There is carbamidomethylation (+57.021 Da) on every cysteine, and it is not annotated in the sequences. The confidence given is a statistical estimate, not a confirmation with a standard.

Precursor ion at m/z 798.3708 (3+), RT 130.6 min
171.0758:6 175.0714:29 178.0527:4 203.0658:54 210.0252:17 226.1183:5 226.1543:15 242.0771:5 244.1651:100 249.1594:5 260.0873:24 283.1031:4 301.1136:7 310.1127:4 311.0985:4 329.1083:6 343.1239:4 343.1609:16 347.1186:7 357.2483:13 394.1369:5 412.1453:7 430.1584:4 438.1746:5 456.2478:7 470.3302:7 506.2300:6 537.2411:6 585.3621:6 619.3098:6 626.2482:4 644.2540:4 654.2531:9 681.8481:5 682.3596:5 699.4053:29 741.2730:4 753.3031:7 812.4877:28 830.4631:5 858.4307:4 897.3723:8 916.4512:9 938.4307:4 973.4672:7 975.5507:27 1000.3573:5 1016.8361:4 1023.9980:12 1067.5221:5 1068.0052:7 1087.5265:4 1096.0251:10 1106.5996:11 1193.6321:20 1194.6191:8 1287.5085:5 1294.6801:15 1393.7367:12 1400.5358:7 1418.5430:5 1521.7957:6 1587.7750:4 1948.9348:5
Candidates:
#1 SDGSTDN[Deamidated]GHQVTSMYLNDLLPK	0.95
PTMs: deamidation on N7 | Theoretical neutral mass: 2392.0853 Da | Precursor mass error: +2.2 ppm | Matched intensity: 74% | Backbone bonds with an ion: 17 of 21 | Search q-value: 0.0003 | Measured neutral mass: 2392.091 Da | Order not shown by the fragments: S1-D2, D6-N7, G8-H9, P21-K22
Assignments: 244.17 (y2), 203.07 (b2), 699.41 (y6), 175.07 (a2), 812.49 (y7), 975.55 (y8), 260.09 (b3), 1193.63 (y10), 343.16 (internal-LND), 226.15 (y2-H2O), 1294.68 (y11), 357.25 (y3), 1393.74 (y12), 1024.00 (y18^2), 1106.60 (y9), 1096.03 (y20^2), 470.33 (y4), 347.12 (b4), 973.47 (y17^2), 1400.54 (b14-H2O), 456.25 (internal-LNDL), 585.36 (y5), 329.11 (b4-H2O), 1521.80 (y13), 1067.52 (y19^2), 242.08 (b3-H2O), 1418.54 (b14), 1287.51 (b13), 1000.36 (b10), 438.17 (internal-N[Deamidated]GHQ), 310.11 (internal-N[Deamidated]GH), 858.43 (y15^2), 644.25 (b13^2), 430.16 (b5-H2O)

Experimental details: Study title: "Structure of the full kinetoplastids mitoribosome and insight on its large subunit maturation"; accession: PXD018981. Organisms in this study: Leishmania tarentolae and Trypanosoma cruzi cruzi. Peptides were produced with trypsin as the protease. Instrument: Q Exactive.